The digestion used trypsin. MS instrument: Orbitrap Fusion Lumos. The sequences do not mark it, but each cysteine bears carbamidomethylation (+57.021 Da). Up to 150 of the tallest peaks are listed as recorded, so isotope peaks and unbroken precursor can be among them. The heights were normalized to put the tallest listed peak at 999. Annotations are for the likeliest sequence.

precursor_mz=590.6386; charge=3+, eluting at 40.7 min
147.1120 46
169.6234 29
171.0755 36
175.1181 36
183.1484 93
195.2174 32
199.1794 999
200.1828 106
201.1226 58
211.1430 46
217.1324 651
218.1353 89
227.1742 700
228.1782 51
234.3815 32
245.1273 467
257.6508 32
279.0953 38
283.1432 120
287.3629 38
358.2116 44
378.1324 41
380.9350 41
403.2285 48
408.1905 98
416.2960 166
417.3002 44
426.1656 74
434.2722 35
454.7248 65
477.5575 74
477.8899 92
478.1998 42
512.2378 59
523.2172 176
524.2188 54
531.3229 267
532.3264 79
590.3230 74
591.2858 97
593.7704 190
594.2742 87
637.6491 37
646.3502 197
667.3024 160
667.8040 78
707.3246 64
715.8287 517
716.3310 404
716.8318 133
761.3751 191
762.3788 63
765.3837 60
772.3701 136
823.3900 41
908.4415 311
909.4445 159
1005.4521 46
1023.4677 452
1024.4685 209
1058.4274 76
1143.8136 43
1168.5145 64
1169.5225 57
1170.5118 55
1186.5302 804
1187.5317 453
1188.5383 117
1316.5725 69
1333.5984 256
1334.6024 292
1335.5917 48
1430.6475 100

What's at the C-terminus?
It is lysine (K).

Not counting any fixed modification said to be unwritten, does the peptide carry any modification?
No, nothing to report.

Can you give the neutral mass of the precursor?
Subtract 1.00728 from the m/z and multiply the result by 3: 1768.894 Da.

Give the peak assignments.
[(147.1120, "y1"), (183.1484, "int. IP-CO"), (199.1794, "a2"), (200.1828, "a2 iso1"), (211.1430, "int. IP"), (217.1324, "int. PF-CO"), (218.1353, "int. PF-CO iso1"), (227.1742, "b2"), (228.1782, "b2 iso1"), (245.1273, "int. PF"), (257.6508, "y4-NH3²⁺"), (279.0953, "int. YD"), (358.2116, "int. IPF"), (408.1905, "int. PFY"), (416.2960, "y3"), (417.3002, "y3 iso1"), (426.1656, "int. FYD"), (454.7248, "y7²⁺"), (477.5575, "y11³⁺"), (477.8899, "y11³⁺ iso1"), (512.2378, "y8²⁺"), (523.2172, "int. PFYD"), (524.2188, "int. PFYD iso1"), (531.3229, "y4"), (532.3264, "y4 iso1"), (593.7704, "y9²⁺"), (594.2742, "y9²⁺ iso1"), (646.3502, "y5"), (667.3024, "y10²⁺"), (667.8040, "y10²⁺ iso1"), (715.8287, "y11²⁺"), (716.3310, "y11²⁺ iso1"), (716.8318, "y11²⁺ iso2"), (761.3751, "y6"), (762.3788, "y6 iso1"), (772.3701, "y12²⁺"), (908.4415, "y7"), (909.4445, "y7 iso1"), (1005.4521, "y8-H2O"), (1023.4677, "y8"), (1024.4685, "y8 iso1"), (1168.5145, "y9-H2O"), (1169.5225, "y9-H2O iso1"), (1186.5302, "y9"), (1187.5317, "y9 iso1"), (1188.5383, "y9 iso2"), (1316.5725, "y10-NH3"), (1333.5984, "y10"), (1334.6024, "y10 iso1"), (1430.6475, "y11")]

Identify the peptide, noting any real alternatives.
{"IIIPFYDFDDDRIK": "99%"}